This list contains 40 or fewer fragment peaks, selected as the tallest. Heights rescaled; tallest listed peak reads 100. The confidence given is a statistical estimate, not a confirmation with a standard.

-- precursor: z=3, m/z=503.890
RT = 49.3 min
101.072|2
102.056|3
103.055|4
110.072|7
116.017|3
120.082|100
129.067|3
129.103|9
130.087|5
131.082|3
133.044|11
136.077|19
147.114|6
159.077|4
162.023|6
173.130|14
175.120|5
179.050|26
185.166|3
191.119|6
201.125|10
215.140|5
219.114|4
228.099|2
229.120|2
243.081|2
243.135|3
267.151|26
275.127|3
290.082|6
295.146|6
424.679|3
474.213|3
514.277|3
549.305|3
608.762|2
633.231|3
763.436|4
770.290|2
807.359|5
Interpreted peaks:
y1	179.050
y5	633.231
y6	770.290
b2	295.146
y2-H2O	290.082
a2	267.151
int. AS-CO	131.082
int. AS	159.077
int. SL-CO	173.130
int. FA-CO	191.119
int. SL	201.125
int. FA	219.114
int. HH	275.127
imm(E)	102.056
imm(H)	110.072
imm(F)	120.082
imm(C(cam))	133.044
Top candidate: FFASSSLHHTSEC(+57.02) (0.90)
Explained intensity: 70%; Protein's organism: Homo sapiens; Neutral mass: 1508.648 Da; Order taken from the database: A3-L7, H9-E12

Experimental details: The specimen is from Homo sapiens. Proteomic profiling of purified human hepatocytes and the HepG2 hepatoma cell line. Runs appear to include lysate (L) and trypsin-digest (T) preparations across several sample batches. Conditions of this sample: method: Q Exactive, LC-MS/MS. Fragmentation mode: HCD.